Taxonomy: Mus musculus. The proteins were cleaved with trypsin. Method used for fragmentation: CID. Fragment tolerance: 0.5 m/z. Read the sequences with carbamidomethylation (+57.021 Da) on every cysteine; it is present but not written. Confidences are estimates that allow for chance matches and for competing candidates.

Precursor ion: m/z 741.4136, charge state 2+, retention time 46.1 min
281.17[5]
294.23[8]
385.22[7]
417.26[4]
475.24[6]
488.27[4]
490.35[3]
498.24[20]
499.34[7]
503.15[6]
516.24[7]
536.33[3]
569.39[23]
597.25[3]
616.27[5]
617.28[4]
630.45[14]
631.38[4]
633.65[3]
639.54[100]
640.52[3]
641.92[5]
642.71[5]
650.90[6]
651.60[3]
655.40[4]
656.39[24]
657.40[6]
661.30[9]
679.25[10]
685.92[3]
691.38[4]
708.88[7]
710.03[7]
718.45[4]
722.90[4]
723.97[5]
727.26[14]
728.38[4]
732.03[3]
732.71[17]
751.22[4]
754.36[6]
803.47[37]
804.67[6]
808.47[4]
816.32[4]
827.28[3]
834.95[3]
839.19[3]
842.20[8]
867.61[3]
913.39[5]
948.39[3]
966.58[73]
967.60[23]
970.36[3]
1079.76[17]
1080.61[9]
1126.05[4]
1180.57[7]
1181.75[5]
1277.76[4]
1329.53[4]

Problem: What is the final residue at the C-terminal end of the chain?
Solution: Lysine [K].

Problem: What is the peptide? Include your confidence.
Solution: GFPTIYFSPANK(+6.02)K(+6.02) - high, 99%

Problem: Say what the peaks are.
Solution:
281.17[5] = unassigned
294.23[8] = unassigned
385.22[7] = b4-18
417.26[4] = unassigned
475.24[6] = unassigned
488.27[4] = a5
490.35[3] = unassigned
498.24[20] = b5-18
499.34[7] = b5-18+i
503.15[6] = unassigned
516.24[7] = b5
536.33[3] = unassigned
569.39[23] = y5
597.25[3] = unassigned
616.27[5] = unassigned
617.28[4] = unassigned
630.45[14] = y11-18(2+)
631.38[4] = unassigned
633.65[3] = unassigned
639.54[100] = y11(2+)
640.52[3] = unassigned
641.92[5] = unassigned
642.71[5] = unassigned
650.90[6] = unassigned
651.60[3] = unassigned
655.40[4] = unassigned
656.39[24] = y6
657.40[6] = y6+i
661.30[9] = b6-18
679.25[10] = b6
685.92[3] = unassigned
691.38[4] = unassigned
708.88[7] = unassigned
710.03[7] = unassigned
718.45[4] = unassigned
722.90[4] = unassigned
723.97[5] = unassigned
727.26[14] = unassigned
728.38[4] = unassigned
732.03[3] = unassigned
732.71[17] = prec-18(2+)
751.22[4] = unassigned
754.36[6] = unassigned
803.47[37] = y7
804.67[6] = y7+i
808.47[4] = b7-18
816.32[4] = unassigned
827.28[3] = unassigned
834.95[3] = unassigned
839.19[3] = unassigned
842.20[8] = unassigned
867.61[3] = unassigned
913.39[5] = b8
948.39[3] = unassigned
966.58[73] = y8
967.60[23] = y8+i
970.36[3] = unassigned
1079.76[17] = y9
1080.61[9] = y9+i
1126.05[4] = unassigned
1180.57[7] = y10
1181.75[5] = y10+i
1277.76[4] = y11
1329.53[4] = b12

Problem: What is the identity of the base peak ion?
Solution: The signal at m/z 639.54 corresponds to y11(2+), namely the last 11 residues (PTIYFSPANKK), charge 2+.

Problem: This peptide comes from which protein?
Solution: Protein disulfide-isomerase A3 (Pdia3, P27773), residues 449 to 461.